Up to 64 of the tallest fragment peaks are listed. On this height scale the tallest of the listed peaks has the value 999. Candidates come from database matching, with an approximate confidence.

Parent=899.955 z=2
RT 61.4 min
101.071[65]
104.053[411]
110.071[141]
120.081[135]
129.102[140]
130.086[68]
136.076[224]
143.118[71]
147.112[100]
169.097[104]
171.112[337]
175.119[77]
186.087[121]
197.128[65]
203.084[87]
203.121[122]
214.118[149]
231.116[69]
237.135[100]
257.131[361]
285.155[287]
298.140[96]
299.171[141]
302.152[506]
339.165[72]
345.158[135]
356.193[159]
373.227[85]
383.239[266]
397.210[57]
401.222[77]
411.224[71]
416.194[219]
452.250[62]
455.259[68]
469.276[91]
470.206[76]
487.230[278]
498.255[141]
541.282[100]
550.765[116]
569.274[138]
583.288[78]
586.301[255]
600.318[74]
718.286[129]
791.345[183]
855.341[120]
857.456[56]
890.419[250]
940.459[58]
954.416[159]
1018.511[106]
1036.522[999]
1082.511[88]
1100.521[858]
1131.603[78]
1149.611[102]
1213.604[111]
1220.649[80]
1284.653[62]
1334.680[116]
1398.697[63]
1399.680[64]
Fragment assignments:
- 104.053: imm(M)
- 110.071: imm(H)
- 129.102: y1-H2O
- 130.086: y1-NH3
- 143.118: a2
- 147.112: y1
- 171.112: b2
- 285.155: internal VNA
- 299.171: internal NAI
- 302.152: b3
- 345.158: internal MVN
- 373.227: a4
- 383.239: y3
- 401.222: b4
- 416.194: internal AMVN
- 550.765: y9++
- 569.274: b6-NH3
- 586.301: b6
- 718.286: internal PMNM[Oxidation]LD
- 1036.522: y9-CH4SO
- 1082.511: y9-H2O
- 1100.521: y9
- 1149.611: y10-CH4SO
- 1213.604: y10
- 1220.649: y11-CH4SO
- 1284.653: y11
- 1334.680: y12-CH4SO
- 1398.697: y12
Top hit: VAMVNAIPMNM[Oxidation]LDHVK
How sure: toss-up, 60%
Competing matches: VAMVNAIPM[Oxidation]NMLDHVK (toss-up, 40%)
Source protein: FACT complex subunit spt16 (dre4, Q8IRG6) | Protein positions: 874-889 | Taxon: Drosophila melanogaster

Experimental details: The material is from Drosophila melanogaster. Digestion was done with trypsin. These are HCD spectra acquired on Q Exactive.